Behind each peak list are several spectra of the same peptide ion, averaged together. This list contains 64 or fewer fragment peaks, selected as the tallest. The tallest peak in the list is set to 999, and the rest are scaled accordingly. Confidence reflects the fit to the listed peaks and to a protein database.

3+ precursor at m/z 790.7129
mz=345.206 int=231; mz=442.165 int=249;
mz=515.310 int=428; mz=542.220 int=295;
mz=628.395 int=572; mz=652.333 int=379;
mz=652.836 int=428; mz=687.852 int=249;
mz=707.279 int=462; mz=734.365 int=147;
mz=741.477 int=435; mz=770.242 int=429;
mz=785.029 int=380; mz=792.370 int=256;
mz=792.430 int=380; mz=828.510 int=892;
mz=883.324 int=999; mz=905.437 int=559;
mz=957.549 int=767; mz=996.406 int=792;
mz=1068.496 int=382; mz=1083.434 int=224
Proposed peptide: DNDHC[+57.0215]QLISSNEESLILTGPK
Match probability: 90%
Chemical formula: C98H160N28O38S
Share of listed intensity explained: 72%
Bonds covered: 9 of 20
Order not shown by the fragments: D1-Q6, S10-E12, L17-K21
Labelled peaks: b(7)++ 442.17; y(5) 515.31; b(9)++ 542.22; y(6) 628.40; y(13)++ 687.85; b(12)++ 707.28; y(7) 741.48; b(6) 770.24; precursor-NH3+++ 785.03; y(8) 828.51; b(7) 883.32; y(9) 957.55; b(8) 996.41; b(9) 1083.43

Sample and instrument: Organism of origin: Zea mays. Fragmentation was carried out by CID.